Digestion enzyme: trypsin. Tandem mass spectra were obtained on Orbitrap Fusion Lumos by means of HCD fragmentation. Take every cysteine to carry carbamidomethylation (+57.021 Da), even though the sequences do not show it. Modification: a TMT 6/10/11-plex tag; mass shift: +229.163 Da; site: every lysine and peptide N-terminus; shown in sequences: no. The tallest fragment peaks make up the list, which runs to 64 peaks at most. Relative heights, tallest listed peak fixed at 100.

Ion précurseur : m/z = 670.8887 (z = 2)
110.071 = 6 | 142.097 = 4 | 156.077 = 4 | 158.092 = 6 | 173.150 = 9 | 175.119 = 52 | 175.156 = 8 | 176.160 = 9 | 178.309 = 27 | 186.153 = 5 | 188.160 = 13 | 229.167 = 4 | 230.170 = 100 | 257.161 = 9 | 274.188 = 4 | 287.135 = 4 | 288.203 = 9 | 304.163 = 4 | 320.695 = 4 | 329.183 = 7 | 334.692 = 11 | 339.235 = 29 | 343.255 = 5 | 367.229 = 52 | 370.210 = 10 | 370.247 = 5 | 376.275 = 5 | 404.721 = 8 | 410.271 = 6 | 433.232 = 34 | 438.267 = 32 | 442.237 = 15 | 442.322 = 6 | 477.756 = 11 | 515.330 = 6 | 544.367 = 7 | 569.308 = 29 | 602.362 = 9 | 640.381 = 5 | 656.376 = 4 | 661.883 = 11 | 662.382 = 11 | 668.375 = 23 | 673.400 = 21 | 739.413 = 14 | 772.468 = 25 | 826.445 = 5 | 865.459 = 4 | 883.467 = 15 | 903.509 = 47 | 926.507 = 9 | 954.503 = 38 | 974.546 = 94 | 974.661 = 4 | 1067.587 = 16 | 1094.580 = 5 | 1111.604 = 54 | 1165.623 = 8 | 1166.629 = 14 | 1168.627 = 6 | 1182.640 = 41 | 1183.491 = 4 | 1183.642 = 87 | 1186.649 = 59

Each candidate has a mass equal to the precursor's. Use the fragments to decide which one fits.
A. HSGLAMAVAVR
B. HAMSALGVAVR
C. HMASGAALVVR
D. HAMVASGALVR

Option D: HAMVASGALVR.

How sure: 99%
Matched peaks:
* 110.071 = H immonium
* 158.092 = y1-17
* 175.119 = y1
* 230.170 = intact tag
* 257.161 = y2-17
* 274.188 = y2
* 287.135 = internal ASGA
* 329.183 = internal SGAL
* 339.235 = a1
* 367.229 = b1
* 370.210 = b5^2+
* 370.247 = y3-17
* 404.721 = b6-18^2+
* 410.271 = a2
* 433.232 = b7-18^2+
* 438.267 = b2
* 442.237 = b7^2+
* 477.756 = b8^2+
* 515.330 = y5
* 569.308 = b3
* 602.362 = y6
* 640.381 = a4
* 656.376 = y7-17
* 661.883 = p-18^2+
* 662.382 = p-18^2+ 13C
* 668.375 = b4
* 673.400 = y7
* 739.413 = b5
* 772.468 = y8
* 826.445 = b6
* 865.459 = b7-18
* 883.467 = b7
* 903.509 = y9
* 926.507 = a8
* 954.503 = b8
* 974.546 = y10
* 1067.587 = b9